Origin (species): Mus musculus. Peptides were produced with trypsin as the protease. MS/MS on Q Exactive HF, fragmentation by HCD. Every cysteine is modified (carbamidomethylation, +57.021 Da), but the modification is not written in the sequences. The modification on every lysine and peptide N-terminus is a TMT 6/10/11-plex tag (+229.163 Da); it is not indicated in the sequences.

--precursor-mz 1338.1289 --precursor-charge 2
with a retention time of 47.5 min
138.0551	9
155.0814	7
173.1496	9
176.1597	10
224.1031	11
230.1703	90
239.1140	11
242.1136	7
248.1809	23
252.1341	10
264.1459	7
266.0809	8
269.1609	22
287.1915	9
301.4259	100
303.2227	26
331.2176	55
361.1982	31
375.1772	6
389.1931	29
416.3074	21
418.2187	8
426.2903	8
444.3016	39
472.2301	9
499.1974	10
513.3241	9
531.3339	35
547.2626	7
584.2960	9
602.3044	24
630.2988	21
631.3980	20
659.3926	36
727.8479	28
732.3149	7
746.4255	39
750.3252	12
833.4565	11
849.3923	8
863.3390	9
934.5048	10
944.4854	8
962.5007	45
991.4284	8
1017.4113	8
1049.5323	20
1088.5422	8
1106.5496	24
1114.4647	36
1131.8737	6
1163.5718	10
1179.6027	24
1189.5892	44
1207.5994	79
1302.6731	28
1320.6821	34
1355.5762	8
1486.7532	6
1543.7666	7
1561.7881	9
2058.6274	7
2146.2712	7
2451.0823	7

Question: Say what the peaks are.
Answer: y2 +SC = 266.0809, y7 = 863.3390, y9 +PG = 1017.4113, y10 +P = 1114.4647, y13 +PSG = 1355.5762, b1 +T = 331.2176, b2 +L = 444.3016, b3 +S = 531.3339, b4 +Q = 659.3926, b5 +S = 746.4255, b6 +S = 833.4565, b7 +E = 962.5007, b8 +S = 1049.5323, b9 +G = 1106.5496, b10 +T = 1207.5994, b11 +L = 1320.6821, b14 +PSG = 1561.7881, b2-H2O = 426.2903, b3-H2O = 513.3241, b7-H2O = 944.4854, b9-H2O = 1088.5422, b10-H2O = 1189.5892, b11-H2O = 1302.6731, b13-H2O = 1486.7532, b14-H2O = 1543.7666, a1 = 303.2227, a2 = 416.3074, a4 = 631.3980, a7 = 934.5048, a10 = 1179.6027, internal-GP = 155.0814, internal-PSG-H2O = 224.1031, internal-HT = 239.1140, internal-PSG = 242.1136, internal-GPP = 252.1341, internal-PPGH = 389.1931, internal-HTME = 499.1974, intact tag = 230.1703

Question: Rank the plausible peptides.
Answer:
1. TLSQSSESGTLPSGPPGHTMEVSC (prob. 0.99)

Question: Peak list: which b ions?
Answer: b1, b2, b3, b4, b5, b6, b7, b8, b9, b10, b11 and b14.

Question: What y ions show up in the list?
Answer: y2, y7, y9, y10 and y13.

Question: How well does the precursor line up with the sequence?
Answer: The calculated m/z is 1338.1281, so the error is +0.6 ppm.

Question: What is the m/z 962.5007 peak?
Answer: m/z 962.5007 is identified as b7, representing the first 7 residues (TLSQSSE), charge 1+.